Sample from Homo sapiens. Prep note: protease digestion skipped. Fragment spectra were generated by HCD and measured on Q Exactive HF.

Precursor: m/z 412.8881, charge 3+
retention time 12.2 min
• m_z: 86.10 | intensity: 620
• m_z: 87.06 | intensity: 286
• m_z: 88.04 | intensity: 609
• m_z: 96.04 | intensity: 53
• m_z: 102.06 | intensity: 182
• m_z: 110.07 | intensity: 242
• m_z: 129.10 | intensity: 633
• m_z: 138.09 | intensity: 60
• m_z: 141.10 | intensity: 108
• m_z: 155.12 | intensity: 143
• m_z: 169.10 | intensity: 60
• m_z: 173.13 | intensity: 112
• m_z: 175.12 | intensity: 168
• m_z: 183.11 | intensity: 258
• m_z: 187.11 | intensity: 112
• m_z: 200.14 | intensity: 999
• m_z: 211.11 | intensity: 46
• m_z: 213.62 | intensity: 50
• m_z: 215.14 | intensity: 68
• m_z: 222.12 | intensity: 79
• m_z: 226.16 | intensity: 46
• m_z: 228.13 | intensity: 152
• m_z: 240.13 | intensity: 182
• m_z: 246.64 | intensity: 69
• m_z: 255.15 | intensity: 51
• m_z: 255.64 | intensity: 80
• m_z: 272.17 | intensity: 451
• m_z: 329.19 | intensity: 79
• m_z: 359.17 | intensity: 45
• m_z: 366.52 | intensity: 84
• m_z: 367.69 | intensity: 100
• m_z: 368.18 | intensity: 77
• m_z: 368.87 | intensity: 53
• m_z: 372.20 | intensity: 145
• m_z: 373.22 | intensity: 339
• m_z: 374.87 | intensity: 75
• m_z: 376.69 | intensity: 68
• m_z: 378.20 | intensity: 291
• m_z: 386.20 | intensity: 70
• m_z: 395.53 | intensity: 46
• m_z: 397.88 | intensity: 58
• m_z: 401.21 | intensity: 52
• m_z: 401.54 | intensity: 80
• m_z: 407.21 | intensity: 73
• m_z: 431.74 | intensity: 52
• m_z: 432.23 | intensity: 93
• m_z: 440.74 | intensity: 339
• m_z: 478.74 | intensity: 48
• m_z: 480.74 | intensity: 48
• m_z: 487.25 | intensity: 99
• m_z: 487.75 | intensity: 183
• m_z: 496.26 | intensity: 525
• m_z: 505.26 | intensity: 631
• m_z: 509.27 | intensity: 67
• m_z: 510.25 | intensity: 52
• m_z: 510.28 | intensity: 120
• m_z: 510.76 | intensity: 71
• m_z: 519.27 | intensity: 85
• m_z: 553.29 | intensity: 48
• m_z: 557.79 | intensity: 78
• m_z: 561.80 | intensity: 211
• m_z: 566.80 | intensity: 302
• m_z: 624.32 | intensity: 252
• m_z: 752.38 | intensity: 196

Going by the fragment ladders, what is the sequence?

The uncharged mass of the precursor at m/z 412.8881 (3+) is 1235.642 Da.

In the y series, reading runs from the C-terminus and begins at water plus a proton (19.018):
y1 175.12: +156.10 = R
y2 272.17: +97.05 = P
y3 373.22: +101.05 = T
y4 510.28: +137.06 = H
y5 624.32: +114.04 = N
y6 752.38: +128.06 = Q
MH+ minus the last y ion: 484.27 = an unassigned stretch

Result: [gap 484.27]QNHTPR, incomplete where a mass is shown.

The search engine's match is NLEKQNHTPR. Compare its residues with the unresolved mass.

- NLEK: calculated 484.265, observed 484.27
Whole peptide: calculated 1235.637 Da, measured 1235.642.

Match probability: 99%
Assignments: 175.12 is y1, 272.17 is y2, 373.22 is y3, 510.28 is y4, 255.64 is y4^2+, 624.32 is y5, 752.38 is y6, 376.69 is y6^2+, 440.74 is y7^2+, 505.26 is y8^2+, 561.80 is y9^2+, 374.87 is y9^3+, 228.13 is b2, 255.15 is y2-NH3, 246.64 is y4-H2O^2+, 367.69 is y6-H2O^2+, 368.18 is y6-NH3^2+, 431.74 is y7-H2O^2+, 432.23 is y7-NH3^2+, 496.26 is y8-H2O^2+, 553.29 is y9-NH3^2+, 211.11 is b2-NH3, 87.06 is a1, 200.14 is a2, 407.21 is prec-NH3^3+, 386.20 is int(EKQ), 86.10 is L/I immonium, 102.06 is E immonium, 110.07 is H immonium